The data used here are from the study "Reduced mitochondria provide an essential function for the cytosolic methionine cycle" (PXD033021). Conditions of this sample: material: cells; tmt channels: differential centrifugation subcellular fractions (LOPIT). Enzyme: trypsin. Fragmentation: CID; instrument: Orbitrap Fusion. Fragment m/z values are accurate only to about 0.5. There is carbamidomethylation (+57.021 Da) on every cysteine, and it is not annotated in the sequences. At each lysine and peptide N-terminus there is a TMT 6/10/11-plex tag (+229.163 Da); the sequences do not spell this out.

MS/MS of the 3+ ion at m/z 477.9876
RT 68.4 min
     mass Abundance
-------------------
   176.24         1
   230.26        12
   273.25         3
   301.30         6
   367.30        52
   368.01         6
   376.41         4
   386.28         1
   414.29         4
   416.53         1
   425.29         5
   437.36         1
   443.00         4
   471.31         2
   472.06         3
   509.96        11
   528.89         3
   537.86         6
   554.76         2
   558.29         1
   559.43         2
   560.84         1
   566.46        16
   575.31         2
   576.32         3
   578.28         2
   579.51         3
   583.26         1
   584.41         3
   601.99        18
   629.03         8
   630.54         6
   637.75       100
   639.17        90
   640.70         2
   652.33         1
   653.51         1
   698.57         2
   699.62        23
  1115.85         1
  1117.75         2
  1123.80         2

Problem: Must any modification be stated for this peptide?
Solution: Negative.

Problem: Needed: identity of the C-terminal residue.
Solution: Lysine, i.e. K.

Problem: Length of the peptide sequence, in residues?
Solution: Residues: 7.

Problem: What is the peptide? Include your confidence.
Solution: ALGIDKK
Estimated probability: 0.99

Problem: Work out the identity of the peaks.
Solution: {"a_1": 273.25, "b_1": 301.30, "y_2++": 367.30, "y_1": 376.41, "b_2": 414.29, "b_3": 471.31, "prec-H2O+++": 472.06, "y_5++": 509.96, "b_6++": 528.89, "y_6++ or b_4-H2O": 566.46, "b_4": 584.41, "b_5": 699.62}

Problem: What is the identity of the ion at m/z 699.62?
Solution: The signal at m/z 699.62 corresponds to b_5, namely the first 5 residues (ALGID), charge 1+.

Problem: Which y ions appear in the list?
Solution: y1, y2 and y5.